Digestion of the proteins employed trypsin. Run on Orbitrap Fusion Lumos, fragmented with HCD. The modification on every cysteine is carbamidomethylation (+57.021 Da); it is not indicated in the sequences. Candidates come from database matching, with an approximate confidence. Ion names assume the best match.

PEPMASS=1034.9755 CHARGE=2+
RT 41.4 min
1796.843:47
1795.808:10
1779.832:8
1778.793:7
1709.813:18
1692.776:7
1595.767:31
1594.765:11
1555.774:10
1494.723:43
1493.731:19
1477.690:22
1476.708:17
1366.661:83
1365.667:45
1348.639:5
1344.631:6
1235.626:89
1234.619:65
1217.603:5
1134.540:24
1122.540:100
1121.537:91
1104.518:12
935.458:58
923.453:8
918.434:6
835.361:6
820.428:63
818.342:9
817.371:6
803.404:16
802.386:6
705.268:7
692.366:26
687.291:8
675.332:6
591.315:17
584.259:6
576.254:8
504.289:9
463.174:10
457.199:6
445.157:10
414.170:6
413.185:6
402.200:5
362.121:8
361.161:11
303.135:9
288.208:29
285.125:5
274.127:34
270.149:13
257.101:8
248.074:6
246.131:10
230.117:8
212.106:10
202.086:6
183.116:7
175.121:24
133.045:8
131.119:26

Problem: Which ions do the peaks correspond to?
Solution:
* 133.05 = imm C(cam)
* 175.12 = y1
* 202.09 = internal-SN
* 212.11 = internal-TQ-H2O
* 230.12 = internal-TQ
* 246.13 = a2
* 248.07 = internal-CS
* 274.13 = b2
* 285.13 = internal-SNT-H2O
* 288.21 = y2
* 303.14 = internal-SNT
* 361.16 = b3
* 362.12 = internal-CSN
* 457.20 = b4-H2O
* 504.29 = y4
* 576.25 = b5
* 591.32 = y5
* 675.33 = y6-NH3
* 687.29 = b6-NH3
* 692.37 = y6
* 803.40 = y7-NH3
* 818.34 = b7-NH3
* 820.43 = y7
* 835.36 = b7
* 918.43 = y8-NH3
* 935.46 = y8
* 1104.52 = y9-NH3
* 1121.54 = y9
* 1122.54 = y9 13C
* 1134.54 = b9
* 1217.60 = y10-NH3
* 1234.62 = y10
* 1235.63 = y10 13C
* 1348.64 = y11-NH3
* 1365.67 = y11
* 1476.71 = y12-NH3
* 1493.73 = y12
* 1594.77 = y13

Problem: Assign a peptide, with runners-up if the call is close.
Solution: {"LCSNTQMLWDQTSSEIR": "99%"}

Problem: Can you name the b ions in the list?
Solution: b2, b3, b5, b7 and b9.

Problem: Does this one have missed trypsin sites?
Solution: Missed cleavages: none.